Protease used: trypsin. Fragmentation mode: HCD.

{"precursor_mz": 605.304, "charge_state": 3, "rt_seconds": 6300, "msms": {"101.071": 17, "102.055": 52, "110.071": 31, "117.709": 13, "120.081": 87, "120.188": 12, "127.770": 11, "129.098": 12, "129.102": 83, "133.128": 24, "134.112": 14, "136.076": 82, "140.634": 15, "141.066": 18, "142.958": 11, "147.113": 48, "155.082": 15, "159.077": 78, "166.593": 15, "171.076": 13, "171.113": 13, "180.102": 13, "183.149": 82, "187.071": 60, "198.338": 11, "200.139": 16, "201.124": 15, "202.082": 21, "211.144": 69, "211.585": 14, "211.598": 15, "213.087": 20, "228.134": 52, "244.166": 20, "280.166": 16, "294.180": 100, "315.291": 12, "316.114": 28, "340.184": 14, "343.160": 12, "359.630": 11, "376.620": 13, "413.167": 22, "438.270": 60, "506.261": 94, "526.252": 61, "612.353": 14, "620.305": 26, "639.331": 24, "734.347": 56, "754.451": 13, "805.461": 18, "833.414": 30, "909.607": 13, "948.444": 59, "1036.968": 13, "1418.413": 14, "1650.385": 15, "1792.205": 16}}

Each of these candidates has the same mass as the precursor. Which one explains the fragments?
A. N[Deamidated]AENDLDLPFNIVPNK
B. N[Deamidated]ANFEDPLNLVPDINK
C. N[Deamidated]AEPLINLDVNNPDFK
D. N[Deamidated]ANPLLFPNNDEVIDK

Pick C, N[Deamidated]AEPLINLDVNNPDFK. Matched fragment ions of the b and y series: 3 for A, 2 for B, 12 for C and 2 for D.

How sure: 0.99
Fragment matches: 102.055 is imm(E); 120.081 is imm(F); 129.102 is y1-H2O; 147.113 is y1; 159.077 is a2; 183.149 is internal-PL-CO; 187.071 is b2; 200.139 is internal-IN-CO; 211.144 is internal-PL; 213.087 is internal-PD; 228.134 is internal-IN; 294.180 is y2; 316.114 is b3; 340.184 is internal-EPL; 343.160 is internal-NLD; 413.167 is b4; 438.270 is internal-PLIN; 506.261 is y4; 526.252 is b5; 620.305 is y5; 639.331 is b6; 734.347 is y6; 833.414 is y7; 948.444 is y8